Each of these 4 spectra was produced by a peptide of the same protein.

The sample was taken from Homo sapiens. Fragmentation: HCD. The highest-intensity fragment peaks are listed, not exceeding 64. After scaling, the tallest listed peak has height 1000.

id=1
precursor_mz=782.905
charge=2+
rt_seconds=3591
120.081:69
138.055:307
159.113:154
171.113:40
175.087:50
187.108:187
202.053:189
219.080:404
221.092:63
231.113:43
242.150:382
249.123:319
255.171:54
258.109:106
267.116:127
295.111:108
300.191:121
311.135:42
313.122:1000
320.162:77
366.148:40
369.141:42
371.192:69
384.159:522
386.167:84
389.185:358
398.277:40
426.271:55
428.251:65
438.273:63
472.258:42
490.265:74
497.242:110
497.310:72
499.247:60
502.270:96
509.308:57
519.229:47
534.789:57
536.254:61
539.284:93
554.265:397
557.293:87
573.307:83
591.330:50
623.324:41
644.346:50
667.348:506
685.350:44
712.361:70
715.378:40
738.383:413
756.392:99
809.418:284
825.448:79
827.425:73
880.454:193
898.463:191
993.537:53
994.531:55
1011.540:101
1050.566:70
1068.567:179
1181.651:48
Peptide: SVIQEQAAALGLAM[Oxidation]F, secure
Peaks accounted for: imm F = 120.081 | a2 = 159.113 | int(LG) = 171.113 | b2 = 187.108 | int(AM[Oxidation]) = 219.080 | int(IQ) = 242.150 | y2-CH4SO = 249.123 | int(QE) = 258.109 | y2-H2O = 295.111 | b3 = 300.191 | y2 = 313.122 | y3-CH4SO = 320.162 | y3-H2O = 366.148 | int(IQE) = 371.192 | y3 = 384.159 | int(QEQ) = 386.167 | int(GLAM[Oxidation]) = 389.185 | b4 = 428.251 | y5-CH4SO = 490.265 | y4 = 497.242 | int(IQEQ) = 499.247 | b5-H2O = 539.284 | y5 = 554.265 | b5 = 557.293 | y6 = 667.348 | b6 = 685.350 | y7 = 738.383 | b7 = 756.392 | y8 = 809.418 | b8 = 827.425 | y9 = 880.454 | b9 = 898.463 | b10-H2O = 993.537 | b10-H2O iso1 = 994.531 | b10 = 1011.540 | b11-H2O = 1050.566 | b11 = 1068.567 | b12 = 1181.651

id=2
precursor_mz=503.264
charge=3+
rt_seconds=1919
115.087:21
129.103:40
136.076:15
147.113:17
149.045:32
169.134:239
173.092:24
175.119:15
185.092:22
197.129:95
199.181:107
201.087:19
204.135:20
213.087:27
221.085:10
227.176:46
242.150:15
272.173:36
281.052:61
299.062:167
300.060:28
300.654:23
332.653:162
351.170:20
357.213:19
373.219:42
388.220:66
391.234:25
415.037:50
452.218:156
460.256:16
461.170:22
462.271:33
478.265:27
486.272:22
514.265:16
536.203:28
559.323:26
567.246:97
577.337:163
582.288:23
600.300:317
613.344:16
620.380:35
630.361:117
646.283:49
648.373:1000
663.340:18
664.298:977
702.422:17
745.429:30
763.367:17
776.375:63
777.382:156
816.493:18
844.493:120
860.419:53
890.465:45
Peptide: KYVSVAPVPDTM[Oxidation]GK, secure
Peaks accounted for: y1-H2O = 129.103 | imm Y = 136.076 | y1 = 147.113 | int(PV-CO) = 169.134 | int(PD-CO) = 185.092 | int(PV) = 197.129 | y2 = 204.135 | int(PD) = 213.087 | y6-CH4SO 2+ = 300.654 | y6 2+ = 332.653 | y3 = 351.170 | int(VSVA) = 357.213 | b7 2+ = 373.219 | y4-CH4SO = 388.220 | b3 = 391.234 | y4 = 452.218 | b4-H2O = 460.256 | int(PDTM[Oxidation]) = 461.170 | b9-H2O 2+ = 462.271 | b4 = 478.265 | b5-H2O = 559.323 | y5 = 567.246 | b5 = 577.337 | y12-NH3 2+ = 600.300 | a6 = 620.380 | b6-H2O = 630.361 | y6-H2O = 646.283 | b6 = 648.373 | y6 = 664.298 | b7 = 745.429 | y7 = 763.367 | a8 = 816.493 | b8 = 844.493 | y8 = 860.419

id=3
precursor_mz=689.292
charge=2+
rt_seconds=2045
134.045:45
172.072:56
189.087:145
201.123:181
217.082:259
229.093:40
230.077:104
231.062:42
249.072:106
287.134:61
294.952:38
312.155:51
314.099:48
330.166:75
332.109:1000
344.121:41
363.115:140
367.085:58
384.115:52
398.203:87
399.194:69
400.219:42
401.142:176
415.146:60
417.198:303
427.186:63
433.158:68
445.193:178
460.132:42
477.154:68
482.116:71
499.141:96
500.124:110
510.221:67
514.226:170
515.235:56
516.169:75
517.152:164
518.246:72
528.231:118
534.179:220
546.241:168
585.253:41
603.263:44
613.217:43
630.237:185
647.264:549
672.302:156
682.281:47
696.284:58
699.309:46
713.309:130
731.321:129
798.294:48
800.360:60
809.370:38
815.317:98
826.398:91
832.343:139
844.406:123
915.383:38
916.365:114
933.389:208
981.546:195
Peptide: SEDITGQLGNNDD, secure
Peaks accounted for: y1 = 134.045 | int(GN) = 172.072 | a2 = 189.087 | b2 = 217.082 | int(NN) = 229.093 | int(ND) = 230.077 | y2-H2O = 231.062 | y2 = 249.072 | int(TGQ) = 287.134 | int(DIT-H2O) = 312.155 | b3-H2O = 314.099 | int(DIT) = 330.166 | b3 = 332.109 | int(NND) = 344.121 | y3 = 363.115 | int(ITGQ) = 400.219 | int(GNND) = 401.142 | a4 = 417.198 | b4-H2O = 427.186 | b4 = 445.193 | y4-NH3 = 460.132 | y4 = 477.154 | y5-H2O = 516.169 | y5-NH3 = 517.152 | a5 = 518.246 | b5-H2O = 528.231 | y5 = 534.179 | b5 = 546.241 | b6-H2O = 585.253 | b6 = 603.263 | y6-NH3 = 630.237 | y6 = 647.264 | b7-H2O = 713.309 | b7 = 731.321 | y8-NH3 = 815.317 | b8-H2O = 826.398 | y8 = 832.343 | b8 = 844.406 | y9-H2O = 915.383 | y9-NH3 = 916.365 | y9 = 933.389

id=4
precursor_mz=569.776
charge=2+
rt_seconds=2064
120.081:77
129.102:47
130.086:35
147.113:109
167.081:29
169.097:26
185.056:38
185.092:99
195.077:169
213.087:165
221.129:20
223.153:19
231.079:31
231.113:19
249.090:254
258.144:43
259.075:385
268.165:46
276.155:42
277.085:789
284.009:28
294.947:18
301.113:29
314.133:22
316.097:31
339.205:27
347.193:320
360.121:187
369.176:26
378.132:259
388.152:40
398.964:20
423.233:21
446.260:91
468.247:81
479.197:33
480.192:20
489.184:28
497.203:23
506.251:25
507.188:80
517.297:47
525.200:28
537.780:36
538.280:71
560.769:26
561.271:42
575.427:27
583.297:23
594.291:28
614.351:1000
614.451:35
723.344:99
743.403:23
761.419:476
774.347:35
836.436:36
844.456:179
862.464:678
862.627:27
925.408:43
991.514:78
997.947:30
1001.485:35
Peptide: M[Oxidation]ETFPAVAEK, secure
Peaks accounted for: imm F = 120.081 | y1-H2O = 129.102 | y1-NH3 = 130.086 | y1 = 147.113 | int(PA) = 169.097 | b2-CH4SO = 213.087 | a2 = 249.090 | y2-H2O = 258.144 | b2-H2O = 259.075 | int(PAV) = 268.165 | y2 = 276.155 | b2 = 277.085 | b3-CH4SO = 314.133 | int(PAVA) = 339.205 | y3 = 347.193 | b3-H2O = 360.121 | b3 = 378.132 | y4 = 446.260 | int(PAVAE) = 468.247 | a4 = 497.203 | b4-H2O = 507.188 | y5 = 517.297 | b4 = 525.200 | precursor-CH4SO 2+ = 537.780 | precursor-H2O 2+ = 560.769 | y6 = 614.351 | y7-H2O = 743.403 | y7 = 761.419 | b7-H2O = 774.347 | y8-H2O = 844.456 | y8 = 862.464 | y9 = 991.514

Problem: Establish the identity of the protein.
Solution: Telomerase-binding protein EST1A (SMG6, Q86US8).

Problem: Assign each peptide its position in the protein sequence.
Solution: METFPAVAEK (909-918), SVIQEQAAALGLAMF (965-979), KYVSVAPVPDTMGK (1152-1165), SEDITGQLGNNDD (1342-1354).

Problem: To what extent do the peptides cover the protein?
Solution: The protein has 1419 residues and they cover 52 of them (4%).